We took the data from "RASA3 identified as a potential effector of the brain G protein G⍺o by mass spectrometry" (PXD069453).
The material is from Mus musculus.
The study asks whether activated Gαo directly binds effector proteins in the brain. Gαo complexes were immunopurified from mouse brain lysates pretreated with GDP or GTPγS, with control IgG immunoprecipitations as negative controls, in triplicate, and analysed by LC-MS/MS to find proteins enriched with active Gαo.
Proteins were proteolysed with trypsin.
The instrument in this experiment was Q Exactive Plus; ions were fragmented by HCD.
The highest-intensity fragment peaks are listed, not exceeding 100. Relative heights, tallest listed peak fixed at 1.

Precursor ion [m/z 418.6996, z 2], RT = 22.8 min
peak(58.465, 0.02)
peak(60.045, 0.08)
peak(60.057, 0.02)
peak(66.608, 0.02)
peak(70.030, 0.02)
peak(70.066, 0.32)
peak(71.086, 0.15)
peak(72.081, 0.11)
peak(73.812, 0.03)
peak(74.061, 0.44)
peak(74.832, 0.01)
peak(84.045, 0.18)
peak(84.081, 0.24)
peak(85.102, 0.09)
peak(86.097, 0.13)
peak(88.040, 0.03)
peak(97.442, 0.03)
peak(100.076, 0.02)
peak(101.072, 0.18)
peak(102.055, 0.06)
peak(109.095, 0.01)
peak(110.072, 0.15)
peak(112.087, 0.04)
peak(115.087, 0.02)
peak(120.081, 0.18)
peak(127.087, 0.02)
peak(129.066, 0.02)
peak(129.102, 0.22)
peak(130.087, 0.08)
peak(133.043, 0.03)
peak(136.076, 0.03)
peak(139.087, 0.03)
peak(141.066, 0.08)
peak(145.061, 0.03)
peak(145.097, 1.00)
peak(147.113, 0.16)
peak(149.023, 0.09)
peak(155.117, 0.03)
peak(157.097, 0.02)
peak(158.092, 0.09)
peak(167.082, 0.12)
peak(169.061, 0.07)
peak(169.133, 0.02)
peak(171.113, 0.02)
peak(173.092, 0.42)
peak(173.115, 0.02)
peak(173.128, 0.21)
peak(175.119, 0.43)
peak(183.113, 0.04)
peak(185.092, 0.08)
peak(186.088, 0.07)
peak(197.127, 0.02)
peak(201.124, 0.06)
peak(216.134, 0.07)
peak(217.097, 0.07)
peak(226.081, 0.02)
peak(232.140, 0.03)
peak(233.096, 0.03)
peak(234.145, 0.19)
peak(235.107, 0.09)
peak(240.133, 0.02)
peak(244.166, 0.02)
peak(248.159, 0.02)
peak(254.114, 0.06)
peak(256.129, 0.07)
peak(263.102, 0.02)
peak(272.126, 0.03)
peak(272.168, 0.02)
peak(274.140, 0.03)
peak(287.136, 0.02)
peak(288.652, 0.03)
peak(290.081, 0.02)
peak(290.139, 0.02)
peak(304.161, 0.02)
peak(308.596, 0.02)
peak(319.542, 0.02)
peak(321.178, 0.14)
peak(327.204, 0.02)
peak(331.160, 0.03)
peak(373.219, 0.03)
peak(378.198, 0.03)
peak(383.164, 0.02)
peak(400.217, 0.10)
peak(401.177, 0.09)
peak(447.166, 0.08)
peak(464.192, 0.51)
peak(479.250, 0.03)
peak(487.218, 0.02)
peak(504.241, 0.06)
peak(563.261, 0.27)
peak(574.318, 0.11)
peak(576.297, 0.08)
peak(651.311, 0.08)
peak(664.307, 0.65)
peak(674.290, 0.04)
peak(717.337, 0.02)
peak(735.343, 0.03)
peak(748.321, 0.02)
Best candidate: TATVC[+57.0215]ER, 0.99
Elemental formula: C32H57N11O13S
Monoisotopic mass: 835.3858 Da
Intensity explained: 51%
Cleavages seen: 6 of 6
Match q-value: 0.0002
Species: Mus musculus
Ion assignments: immonium V 72.081, a1 74.061, immonium E-18 84.045, immonium E 102.055, immonium R-17 112.087, immonium C(cam) 133.043, a2 145.097, y1-17 158.092, b2 173.092, internal TV-28 173.128, y1 175.119, internal TV-18 183.113, internal TV 201.124, b3-18 256.129, b3 274.140, y2-17 287.136, internal C[+57.0215]E 290.081, y2 304.161, y3-17 447.166, y3 464.192, y4 563.261, y5 664.307, y6-18 717.337, y6 735.343